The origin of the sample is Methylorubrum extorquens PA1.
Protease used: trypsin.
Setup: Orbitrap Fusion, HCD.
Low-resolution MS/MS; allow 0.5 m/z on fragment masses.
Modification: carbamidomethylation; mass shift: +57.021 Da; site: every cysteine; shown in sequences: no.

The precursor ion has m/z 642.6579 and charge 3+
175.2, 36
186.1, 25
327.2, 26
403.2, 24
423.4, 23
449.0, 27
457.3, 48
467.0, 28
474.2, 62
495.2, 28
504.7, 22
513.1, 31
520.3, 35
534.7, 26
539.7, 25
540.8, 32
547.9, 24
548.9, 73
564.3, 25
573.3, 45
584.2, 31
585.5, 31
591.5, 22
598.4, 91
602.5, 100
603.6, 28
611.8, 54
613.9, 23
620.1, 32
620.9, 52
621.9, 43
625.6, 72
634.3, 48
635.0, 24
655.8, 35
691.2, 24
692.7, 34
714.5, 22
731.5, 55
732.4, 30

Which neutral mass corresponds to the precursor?
From (m/z − 1.00728) × 3 we get 1924.952 Da.

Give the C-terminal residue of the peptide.
Arginine [R].

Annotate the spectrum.
* 175.2 = y1
* 403.2 = y3
* 474.2 = y4
* 602.5 = y5
* 731.5 = y6
* 449.0 = b8^2
* 548.9 = b10^2
* 598.4 = b11^2
* 714.5 = y6-NH3
* 591.5 = b5-H2O
* 603.6 = y5 M+1
* 732.4 = y6 M+1

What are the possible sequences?
LKTHEEGTEAVEQALDR
Est. probability: 0.99

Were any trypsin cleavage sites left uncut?
1, namely after K2.